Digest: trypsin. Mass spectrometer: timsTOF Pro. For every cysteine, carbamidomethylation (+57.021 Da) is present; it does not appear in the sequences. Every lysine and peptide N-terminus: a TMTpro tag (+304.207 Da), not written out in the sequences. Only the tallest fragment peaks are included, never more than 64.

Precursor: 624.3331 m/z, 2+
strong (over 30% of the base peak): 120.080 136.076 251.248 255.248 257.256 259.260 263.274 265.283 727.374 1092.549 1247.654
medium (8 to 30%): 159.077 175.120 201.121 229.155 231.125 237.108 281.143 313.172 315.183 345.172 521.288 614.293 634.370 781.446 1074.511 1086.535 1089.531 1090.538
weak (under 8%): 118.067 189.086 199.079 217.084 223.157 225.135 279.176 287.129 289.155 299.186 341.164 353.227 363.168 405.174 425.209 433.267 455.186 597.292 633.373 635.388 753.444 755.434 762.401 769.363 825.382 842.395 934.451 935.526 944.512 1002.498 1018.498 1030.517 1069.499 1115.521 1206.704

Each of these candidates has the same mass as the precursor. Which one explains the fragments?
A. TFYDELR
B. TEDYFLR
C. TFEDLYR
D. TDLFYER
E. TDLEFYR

D, i.e. TDLFYER. Match counts for b and y ions: 2 for A, 2 for B, 2 for C, 8 for D and 6 for E.

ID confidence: 99%
Marked peaks: 175.120: y1 +R | 614.293: y4 +FYE | 727.374: y5 +L | 842.395: y6 +D | 521.288: b2 +TD | 634.370: b3 +L | 781.446: b4 +F | 944.512: b5 +Y | 825.382: y6-NH3 | 753.444: a4 | 1247.654: precursor | 120.080: immonium F | 136.076: immonium Y